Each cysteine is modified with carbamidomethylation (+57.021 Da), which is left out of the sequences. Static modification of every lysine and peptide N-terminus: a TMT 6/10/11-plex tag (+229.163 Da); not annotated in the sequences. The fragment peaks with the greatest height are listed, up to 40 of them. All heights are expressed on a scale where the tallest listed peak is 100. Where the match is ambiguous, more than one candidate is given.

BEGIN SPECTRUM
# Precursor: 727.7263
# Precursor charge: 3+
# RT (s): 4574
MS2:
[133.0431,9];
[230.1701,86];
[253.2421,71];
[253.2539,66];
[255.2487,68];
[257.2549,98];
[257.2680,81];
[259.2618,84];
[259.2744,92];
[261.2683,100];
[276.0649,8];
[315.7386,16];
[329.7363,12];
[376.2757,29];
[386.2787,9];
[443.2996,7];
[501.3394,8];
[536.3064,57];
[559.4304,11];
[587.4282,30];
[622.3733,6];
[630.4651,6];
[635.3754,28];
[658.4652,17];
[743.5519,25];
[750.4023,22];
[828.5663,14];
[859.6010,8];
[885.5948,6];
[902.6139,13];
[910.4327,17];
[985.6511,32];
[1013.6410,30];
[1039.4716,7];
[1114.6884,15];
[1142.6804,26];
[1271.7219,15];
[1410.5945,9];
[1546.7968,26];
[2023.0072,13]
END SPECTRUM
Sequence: KAIGGQEECDVCK
Confidence: near certain
PTMs: only the fixed ones
Source protein: Saposin (MGAL_10B011361, A0A8B6D0W8)
Species: Mytilus galloprovincialis
Observed mass: 2180.157 Da
Fragment annotation: 230.1701 is whole tag; 536.3064 is y2; 587.4282 is b1; 376.2757 is y1; 635.3754 is y3; 1546.7968 is b10; 743.5519 is a3; 750.4023 is y4; 658.4652 is b2; 910.4327 is y5; 828.5663 is b4; 329.7363 is b2^2; 559.4304 is a1; 133.0431 is C(cam) immonium; 386.2787 is b3^2; 443.2996 is b5^2; 1039.4716 is y6; 630.4651 is a2; 885.5948 is b5

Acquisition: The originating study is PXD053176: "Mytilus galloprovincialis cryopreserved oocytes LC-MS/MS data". Sample species: Mytilus galloprovincialis. Conditions of this sample: material: oocytes; multiplexed conditions: seawater control, DMSO 1.5 M, ethylene glycol 1.5 M, each cryoprotectant with flash freezing or monitored slow freezing; fraction: 4. enzyme=trypsin. MS used: LTQ Orbitrap Elite.